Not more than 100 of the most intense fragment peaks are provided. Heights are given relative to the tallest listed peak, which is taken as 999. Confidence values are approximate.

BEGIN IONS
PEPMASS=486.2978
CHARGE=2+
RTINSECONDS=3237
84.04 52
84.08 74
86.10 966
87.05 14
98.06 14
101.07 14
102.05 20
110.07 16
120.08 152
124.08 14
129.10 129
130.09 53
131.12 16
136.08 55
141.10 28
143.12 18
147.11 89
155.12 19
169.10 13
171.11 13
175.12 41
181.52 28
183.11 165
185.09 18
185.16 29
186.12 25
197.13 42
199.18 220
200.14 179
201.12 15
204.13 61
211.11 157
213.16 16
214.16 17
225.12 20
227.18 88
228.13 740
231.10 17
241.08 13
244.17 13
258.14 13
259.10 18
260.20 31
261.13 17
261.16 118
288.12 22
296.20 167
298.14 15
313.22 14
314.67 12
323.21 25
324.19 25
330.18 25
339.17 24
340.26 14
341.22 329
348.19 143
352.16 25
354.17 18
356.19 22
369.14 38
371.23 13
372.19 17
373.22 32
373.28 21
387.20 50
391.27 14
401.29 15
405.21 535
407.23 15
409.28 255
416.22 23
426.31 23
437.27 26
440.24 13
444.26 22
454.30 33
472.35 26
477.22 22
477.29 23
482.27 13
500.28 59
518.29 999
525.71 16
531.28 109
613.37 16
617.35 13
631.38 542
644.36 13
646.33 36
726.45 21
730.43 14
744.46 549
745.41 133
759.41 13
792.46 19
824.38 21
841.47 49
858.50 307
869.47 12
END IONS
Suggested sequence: INLIIGSGGK
Match confidence: secure, 99%
PTMs: none
Molecular formula: C43H78N12O13
Calculated mass: 970.5811 Da
Error: -0.1 ppm
Bonds covered: 9 of 9
Observed mass: 970.581 Da
Annotated peaks: 518.29: y6, 86.10: imm L/I, 228.13: b2, 744.46: y8, 631.38: y7, 405.21: y5, 341.22: b3, 858.50: y9, 199.18: internal-LI-CO, 200.14: a2, 211.11: b2-NH3, 348.19: y4, 129.10: y1-H2O, 261.16: y3, 147.11: y1, 227.18: internal-LI, 84.08: imm K-NH3, 204.13: y2, 500.28: y6-H2O, 130.09: y1-NH3, 387.20: y5-H2O, 841.47: y9-NH3, 454.30: b4, 437.27: b4-NH3, 324.19: b3-NH3, 330.18: y4-H2O, 186.12: y2-H2O, 323.21: b3-H2O, 426.31: a4, 477.29: precursor-H2O^2, 726.45: y8-H2O, 143.12: internal-IG-CO, 259.10: internal-GSGG, 613.37: y7-H2O, 313.22: a3, 87.05: imm N, 340.26: internal-LII, 171.11: internal-IG, 371.23: internal-IIGS, 258.14: internal-IGS

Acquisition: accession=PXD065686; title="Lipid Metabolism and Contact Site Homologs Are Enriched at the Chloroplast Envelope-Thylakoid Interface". This one is from Lathyrus oleraceus. Sample details: material: chloroplast membrane fraction; extract: sucrose gradient membrane fraction, in-gel tryptic digest. Peptides were generated by digestion with trypsin. The mass spectrometer used for acquisition was Orbitrap Eclipse.